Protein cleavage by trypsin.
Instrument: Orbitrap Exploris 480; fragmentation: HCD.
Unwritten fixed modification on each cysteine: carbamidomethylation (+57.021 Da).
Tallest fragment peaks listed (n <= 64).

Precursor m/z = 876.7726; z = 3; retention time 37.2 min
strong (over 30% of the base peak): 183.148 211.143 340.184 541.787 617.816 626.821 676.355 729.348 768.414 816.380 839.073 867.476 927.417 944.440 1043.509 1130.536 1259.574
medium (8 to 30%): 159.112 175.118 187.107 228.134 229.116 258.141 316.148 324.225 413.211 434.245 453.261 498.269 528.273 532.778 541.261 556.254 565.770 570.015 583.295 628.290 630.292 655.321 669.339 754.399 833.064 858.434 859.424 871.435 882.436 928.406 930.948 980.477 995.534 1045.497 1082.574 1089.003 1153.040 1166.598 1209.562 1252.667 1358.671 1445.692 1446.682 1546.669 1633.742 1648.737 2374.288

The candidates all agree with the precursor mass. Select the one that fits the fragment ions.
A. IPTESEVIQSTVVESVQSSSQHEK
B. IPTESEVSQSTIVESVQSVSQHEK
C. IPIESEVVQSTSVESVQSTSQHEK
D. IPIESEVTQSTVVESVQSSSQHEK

C. Matches among the b and y ions: 4 for A, 4 for B, 23 for C and 9 for D.

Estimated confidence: 98%
Matched peaks:
  159.112 SV-CO internal
  183.148 a2
  187.107 SV internal
  211.143 b2
  228.134 VQ internal
  229.116 EV internal
  258.141 y2-H2O
  316.148 SEV internal
  324.225 b3
  340.184 PIE internal
  413.211 y3
  453.261 b4
  541.261 y4
  556.254 PIESE internal
  565.770 y10++
  628.290 y5
  630.292 y11++
  655.321 PIESEV internal
  669.339 b6
  729.348 y6
  768.414 b7
  816.380 y7
  839.073 y23+++
  867.476 b8
  927.417 y8-NH3
  930.948 y17++
  944.440 y8
  980.477 y18++
  995.534 b9
  1043.509 y9
  1082.574 b10
  1130.536 y10
  1153.040 y21++
  1166.598 b11-NH3
  1209.562 y22++
  1259.574 y11
  1358.671 y12
  1445.692 y13
  1633.742 y15